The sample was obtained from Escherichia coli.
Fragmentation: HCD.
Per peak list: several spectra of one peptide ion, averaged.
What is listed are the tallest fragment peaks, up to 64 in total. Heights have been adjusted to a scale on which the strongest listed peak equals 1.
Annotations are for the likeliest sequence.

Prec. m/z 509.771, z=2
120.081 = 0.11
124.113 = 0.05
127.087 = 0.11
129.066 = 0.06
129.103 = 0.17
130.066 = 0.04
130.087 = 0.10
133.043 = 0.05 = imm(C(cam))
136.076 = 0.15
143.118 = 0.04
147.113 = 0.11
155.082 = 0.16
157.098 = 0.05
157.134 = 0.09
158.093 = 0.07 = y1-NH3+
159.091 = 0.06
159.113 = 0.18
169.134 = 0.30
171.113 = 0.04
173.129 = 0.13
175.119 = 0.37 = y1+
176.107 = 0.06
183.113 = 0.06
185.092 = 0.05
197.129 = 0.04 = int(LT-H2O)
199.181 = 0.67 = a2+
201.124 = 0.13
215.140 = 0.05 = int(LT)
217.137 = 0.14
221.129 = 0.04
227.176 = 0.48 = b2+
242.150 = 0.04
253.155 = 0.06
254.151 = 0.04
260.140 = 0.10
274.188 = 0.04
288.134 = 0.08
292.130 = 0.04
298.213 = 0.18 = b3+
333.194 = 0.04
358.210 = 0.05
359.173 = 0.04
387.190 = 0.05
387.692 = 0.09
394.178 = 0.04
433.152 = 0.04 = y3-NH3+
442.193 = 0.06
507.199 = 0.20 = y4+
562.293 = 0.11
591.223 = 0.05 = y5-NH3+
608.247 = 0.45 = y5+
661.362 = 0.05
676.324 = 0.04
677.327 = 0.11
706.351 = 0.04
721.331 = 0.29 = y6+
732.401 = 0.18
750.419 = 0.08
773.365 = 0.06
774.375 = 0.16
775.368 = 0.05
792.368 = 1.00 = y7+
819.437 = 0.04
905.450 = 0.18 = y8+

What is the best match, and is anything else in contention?
ILALTGC(+57.02)DR
How sure: very strong, 99%

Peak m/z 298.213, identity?
m/z 298.213 is labelled b3+, which refers to the first 3 residues (ILA), charge 1+.

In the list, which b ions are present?
b2 and b3.

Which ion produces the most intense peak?
m/z 792.368, ion y7+, the last 7 residues (ALTGCDR), charge 1+.

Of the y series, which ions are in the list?
y1, y4, y5, y6, y7 and y8.